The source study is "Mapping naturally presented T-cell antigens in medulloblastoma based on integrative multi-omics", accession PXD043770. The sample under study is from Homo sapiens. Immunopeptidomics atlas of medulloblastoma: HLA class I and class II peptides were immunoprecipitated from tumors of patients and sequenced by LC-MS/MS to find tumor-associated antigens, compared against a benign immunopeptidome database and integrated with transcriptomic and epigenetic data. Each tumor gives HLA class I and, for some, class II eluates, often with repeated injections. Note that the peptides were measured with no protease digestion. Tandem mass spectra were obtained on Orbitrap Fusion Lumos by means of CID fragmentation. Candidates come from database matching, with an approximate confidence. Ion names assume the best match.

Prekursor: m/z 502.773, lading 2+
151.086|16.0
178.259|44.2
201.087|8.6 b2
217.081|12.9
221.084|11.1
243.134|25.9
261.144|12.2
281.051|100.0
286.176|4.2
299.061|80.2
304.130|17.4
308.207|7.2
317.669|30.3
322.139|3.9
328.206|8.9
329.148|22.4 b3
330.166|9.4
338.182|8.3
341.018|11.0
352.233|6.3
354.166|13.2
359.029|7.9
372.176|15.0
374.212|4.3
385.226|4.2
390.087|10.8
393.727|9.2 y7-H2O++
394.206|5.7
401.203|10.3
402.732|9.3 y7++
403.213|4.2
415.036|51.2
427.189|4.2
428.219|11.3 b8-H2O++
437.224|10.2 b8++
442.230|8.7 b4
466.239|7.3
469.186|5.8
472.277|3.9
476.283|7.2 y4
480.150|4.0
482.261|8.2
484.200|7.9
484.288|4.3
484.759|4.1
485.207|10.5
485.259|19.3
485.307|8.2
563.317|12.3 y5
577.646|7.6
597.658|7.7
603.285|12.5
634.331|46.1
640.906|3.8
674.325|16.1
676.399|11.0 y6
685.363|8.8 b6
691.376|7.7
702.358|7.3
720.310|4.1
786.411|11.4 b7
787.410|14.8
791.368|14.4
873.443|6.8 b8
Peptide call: AEQLSRTSL
Est. probability: 99%
Mods: none | Calculated monoisotopic mass: 1003.5298 Da | Protein match: Cytospin-B (SPECC1, Q5M775) | Position in protein: 637-645 | Organism: Homo sapiens | Neutral mass: 1003.531 Da | Residues whose order the peaks leave open: A1-E2
Likely interfering peptide: SEIAVGHQY (2+, m/z 502.25): 217.081 -> b2; 330.166 -> b3; 401.203 -> b4; 603.285 -> y5; 674.325 -> y6; 787.410 -> y7